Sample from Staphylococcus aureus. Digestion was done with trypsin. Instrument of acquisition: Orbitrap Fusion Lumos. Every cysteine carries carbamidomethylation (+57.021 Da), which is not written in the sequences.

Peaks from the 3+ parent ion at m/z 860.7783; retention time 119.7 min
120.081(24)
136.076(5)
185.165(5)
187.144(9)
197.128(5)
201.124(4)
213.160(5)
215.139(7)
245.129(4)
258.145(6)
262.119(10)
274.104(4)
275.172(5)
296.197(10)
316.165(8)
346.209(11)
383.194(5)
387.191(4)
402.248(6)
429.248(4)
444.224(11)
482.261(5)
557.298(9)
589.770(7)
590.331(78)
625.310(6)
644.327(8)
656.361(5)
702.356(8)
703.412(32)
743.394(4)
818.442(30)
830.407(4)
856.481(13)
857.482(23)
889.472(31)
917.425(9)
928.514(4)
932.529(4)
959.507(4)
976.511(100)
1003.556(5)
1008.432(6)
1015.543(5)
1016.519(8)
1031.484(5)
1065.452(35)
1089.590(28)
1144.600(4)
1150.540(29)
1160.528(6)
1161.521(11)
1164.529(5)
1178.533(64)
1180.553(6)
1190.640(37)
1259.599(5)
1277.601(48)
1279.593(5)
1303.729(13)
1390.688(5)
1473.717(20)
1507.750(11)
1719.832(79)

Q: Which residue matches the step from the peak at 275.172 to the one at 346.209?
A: Observed 71.037, residue mass 71.037, matched to alanine (A).

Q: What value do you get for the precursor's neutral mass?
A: Computed: 2579.313 Da. Method: (m/z − 1.00728) × 3.

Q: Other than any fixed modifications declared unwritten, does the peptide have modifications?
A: Modifications to report: none.

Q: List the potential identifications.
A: FNSDASKEEGIVLTISADLPFAQK - 0.99

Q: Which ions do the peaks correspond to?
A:
| m/z | ion |
|---|---|
| 120.081 | Imm-F |
| 185.165 | internal-IV-CO |
| 187.144 | internal-LT-CO |
| 197.128 | internal-LT-H2O |
| 201.124 | internal-IS |
| 213.160 | internal-IV |
| 215.139 | internal-LT |
| 245.129 | internal-PF |
| 258.145 | y2-NH3 |
| 262.119 | b2 |
| 274.104 | internal-SDA |
| 275.172 | y2 |
| 316.165 | internal-PFA |
| 346.209 | y3 |
| 387.191 | internal-KEE |
| 429.248 | internal-LPFA |
| 444.224 | internal-PFAQ |
| 589.770 | b11^2 |
| 590.331 | y5 |
| 703.412 | y6 |
| 818.442 | y7 |
| 889.472 | y8 |
| 976.511 | y9 |
| 1008.432 | b9 |
| 1065.452 | b10 |
| 1089.590 | y10 |
| 1150.540 | a11 |
| 1160.528 | b11-H2O |
| 1178.533 | b11 |
| 1190.640 | y11 |
| 1259.599 | b12-H2O |
| 1277.601 | b12 |
| 1303.729 | y12 |
| 1390.688 | b13 |
| 1473.717 | b14-H2O |